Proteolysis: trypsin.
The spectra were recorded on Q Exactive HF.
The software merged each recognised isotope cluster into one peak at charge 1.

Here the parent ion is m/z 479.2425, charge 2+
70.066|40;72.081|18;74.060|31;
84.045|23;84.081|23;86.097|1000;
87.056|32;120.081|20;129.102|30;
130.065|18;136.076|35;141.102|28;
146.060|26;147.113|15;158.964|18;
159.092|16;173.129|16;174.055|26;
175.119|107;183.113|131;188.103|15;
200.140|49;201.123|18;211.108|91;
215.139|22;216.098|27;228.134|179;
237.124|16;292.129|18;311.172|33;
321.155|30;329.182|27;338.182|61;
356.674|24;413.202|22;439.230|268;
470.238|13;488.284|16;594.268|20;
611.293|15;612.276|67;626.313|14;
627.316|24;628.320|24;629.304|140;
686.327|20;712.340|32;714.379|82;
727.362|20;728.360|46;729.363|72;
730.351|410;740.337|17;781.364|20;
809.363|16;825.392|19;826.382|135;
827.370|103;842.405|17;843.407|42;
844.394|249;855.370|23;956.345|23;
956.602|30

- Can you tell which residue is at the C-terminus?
  Arginine, written R.

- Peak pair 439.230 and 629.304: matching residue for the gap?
  With a residue mass of 190.074, tryptophan (W) with oxidation to kynurenine matches the gap of 190.074.

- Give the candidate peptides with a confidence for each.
  LNTW[Trp->Kynurenin]TYR
Assignment confidence: 90%

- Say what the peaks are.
  175.119: y1
338.182: y2
439.230: y3
629.304: y4
730.351: y5
844.394: y6
228.134: b2
329.182: b3
321.155: y2-NH3
611.293: y4-H2O
612.276: y4-NH3
712.340: y5-H2O
356.674: y5-H2O++
826.382: y6-H2O
827.370: y6-NH3
211.108: b2-NH3
311.172: b3-H2O
200.140: a2
470.238: precursor-H2O++
188.103: int NT-CO
216.098: int NT
292.129: int TW[Trp->Kynurenin]
74.060: imm. T
86.097: imm. L/I
87.056: imm. N
136.076: imm. Y
159.092: imm. W

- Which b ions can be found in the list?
  b2 and b3.

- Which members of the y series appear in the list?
  y1, y2, y3, y4, y5 and y6.